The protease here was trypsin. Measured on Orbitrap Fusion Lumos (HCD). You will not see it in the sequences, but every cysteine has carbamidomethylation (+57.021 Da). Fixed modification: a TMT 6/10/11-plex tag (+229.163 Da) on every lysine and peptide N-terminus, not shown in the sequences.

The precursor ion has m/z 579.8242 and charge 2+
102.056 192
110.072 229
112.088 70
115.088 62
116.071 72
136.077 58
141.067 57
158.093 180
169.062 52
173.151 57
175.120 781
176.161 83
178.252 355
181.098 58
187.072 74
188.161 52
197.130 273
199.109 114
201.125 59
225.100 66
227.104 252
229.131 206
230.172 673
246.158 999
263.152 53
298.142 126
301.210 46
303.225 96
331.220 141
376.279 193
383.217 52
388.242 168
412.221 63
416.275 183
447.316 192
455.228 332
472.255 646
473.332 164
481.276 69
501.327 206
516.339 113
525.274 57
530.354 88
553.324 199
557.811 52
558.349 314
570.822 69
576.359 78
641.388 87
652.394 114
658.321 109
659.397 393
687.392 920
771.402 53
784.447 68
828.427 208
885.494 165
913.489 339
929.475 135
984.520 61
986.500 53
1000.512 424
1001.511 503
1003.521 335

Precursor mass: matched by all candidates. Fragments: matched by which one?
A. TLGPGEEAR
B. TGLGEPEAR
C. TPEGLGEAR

Choice B, TGLGEPEAR.

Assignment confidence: 0.99
Peak labels:
mz,ion
102.056,immonium E
112.088,immonium R-NH3
158.093,y1-NH3
169.062,GE-H2O internal
175.120,y1
187.072,GE internal
199.109,EP-CO internal
227.104,EP internal
229.131,y2-NH3
230.172,intact tag
246.158,y2
298.142,PEA internal
303.225,a1
331.220,b1
388.242,b2
455.228,y4-NH3
472.255,y4
473.332,a3
501.327,b3
530.354,a4
558.349,b4
570.822,parent-H2O^2
658.321,y6
659.397,a5
687.392,b5
771.402,y7
784.447,b6
828.427,y8
885.494,a7
913.489,b7
984.520,b8